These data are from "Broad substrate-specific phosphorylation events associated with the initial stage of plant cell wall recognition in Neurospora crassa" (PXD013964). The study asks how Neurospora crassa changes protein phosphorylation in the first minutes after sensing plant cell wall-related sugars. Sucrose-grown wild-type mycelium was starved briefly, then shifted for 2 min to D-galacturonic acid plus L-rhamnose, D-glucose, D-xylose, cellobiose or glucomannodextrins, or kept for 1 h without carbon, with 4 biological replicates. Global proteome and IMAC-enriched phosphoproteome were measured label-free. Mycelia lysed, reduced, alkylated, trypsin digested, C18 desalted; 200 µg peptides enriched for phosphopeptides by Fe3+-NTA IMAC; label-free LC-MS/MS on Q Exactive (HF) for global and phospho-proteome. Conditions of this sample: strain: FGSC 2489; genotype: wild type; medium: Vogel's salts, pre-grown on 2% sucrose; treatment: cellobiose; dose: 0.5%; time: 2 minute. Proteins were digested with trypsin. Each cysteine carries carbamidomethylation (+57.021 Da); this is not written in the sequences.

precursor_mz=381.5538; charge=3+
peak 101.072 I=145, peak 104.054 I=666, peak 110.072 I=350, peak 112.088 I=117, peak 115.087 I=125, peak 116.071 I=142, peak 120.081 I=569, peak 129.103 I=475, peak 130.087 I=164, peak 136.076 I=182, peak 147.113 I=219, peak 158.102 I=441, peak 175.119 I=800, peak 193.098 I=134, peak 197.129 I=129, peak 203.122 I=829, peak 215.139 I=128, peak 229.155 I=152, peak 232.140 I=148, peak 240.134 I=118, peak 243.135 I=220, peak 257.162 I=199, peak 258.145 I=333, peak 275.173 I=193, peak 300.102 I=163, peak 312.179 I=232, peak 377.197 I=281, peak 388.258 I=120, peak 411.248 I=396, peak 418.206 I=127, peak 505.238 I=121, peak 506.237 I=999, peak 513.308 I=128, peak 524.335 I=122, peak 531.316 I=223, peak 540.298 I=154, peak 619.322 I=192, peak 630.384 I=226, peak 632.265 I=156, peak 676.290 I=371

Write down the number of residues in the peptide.
A total of 9 residues.

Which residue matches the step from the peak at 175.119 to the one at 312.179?
A gap of 137.060 fits histidine (H), residue mass 137.059.

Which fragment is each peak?
y1+ +R (175.119); y2+ +H (312.179); y3+ +V (411.248); y4+ +I (524.335); b4+ (506.237); b5+ +I (619.322); immonium H (110.072); immonium R-NH3 (112.088); immonium Y (136.076)

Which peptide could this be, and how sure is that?
1. RYADIIVHR, near certain

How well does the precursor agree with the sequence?
theoretical_mz=381.5525; error=+3.4 ppm.

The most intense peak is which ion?
At m/z 506.237: b4+, corresponding to the first 4 residues (RYAD), charge 1+.

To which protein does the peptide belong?
Cell wall biogenesis protein phosphatase Ssd1 (gul-1, Q1K842), residues 1060 to 1068.

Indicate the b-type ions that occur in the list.
b4 and b5.